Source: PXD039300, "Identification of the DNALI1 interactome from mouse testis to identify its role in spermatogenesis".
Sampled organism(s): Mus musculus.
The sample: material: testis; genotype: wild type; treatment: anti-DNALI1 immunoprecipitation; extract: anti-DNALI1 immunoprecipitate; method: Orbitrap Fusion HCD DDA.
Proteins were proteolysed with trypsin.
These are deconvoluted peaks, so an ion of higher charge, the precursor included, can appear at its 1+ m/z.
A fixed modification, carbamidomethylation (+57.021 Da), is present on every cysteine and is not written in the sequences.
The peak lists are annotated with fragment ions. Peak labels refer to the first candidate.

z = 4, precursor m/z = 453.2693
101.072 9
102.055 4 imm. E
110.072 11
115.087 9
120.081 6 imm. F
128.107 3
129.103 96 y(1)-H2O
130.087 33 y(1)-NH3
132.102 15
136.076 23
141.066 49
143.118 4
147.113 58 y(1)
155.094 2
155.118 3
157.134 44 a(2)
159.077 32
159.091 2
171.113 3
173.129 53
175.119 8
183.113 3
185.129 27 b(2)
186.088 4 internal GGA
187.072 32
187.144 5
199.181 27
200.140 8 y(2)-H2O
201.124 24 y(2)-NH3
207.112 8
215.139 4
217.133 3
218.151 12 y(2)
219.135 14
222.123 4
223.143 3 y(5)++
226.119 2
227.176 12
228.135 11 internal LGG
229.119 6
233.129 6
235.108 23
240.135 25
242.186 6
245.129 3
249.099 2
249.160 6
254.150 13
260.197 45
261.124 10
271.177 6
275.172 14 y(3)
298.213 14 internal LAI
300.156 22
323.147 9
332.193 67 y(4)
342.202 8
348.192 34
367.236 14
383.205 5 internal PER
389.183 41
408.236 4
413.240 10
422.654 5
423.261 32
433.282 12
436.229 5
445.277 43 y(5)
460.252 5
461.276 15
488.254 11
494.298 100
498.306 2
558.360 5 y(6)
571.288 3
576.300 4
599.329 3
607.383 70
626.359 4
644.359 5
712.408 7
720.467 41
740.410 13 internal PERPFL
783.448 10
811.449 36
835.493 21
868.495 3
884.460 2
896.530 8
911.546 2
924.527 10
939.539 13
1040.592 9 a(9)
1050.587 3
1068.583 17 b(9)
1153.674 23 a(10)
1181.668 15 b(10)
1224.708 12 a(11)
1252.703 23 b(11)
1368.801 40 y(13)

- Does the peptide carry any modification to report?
  No, none.

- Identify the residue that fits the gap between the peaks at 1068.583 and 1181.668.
  The gap comes to 113.085. The residue that fits is leucine or isoleucine (L/I), residue mass 113.084.

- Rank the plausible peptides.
  1. ALEKPERPFLAILGGAK (99%)

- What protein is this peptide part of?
  Phosphoglycerate kinase 2 (Pgk2, P09041), residues 200 to 216.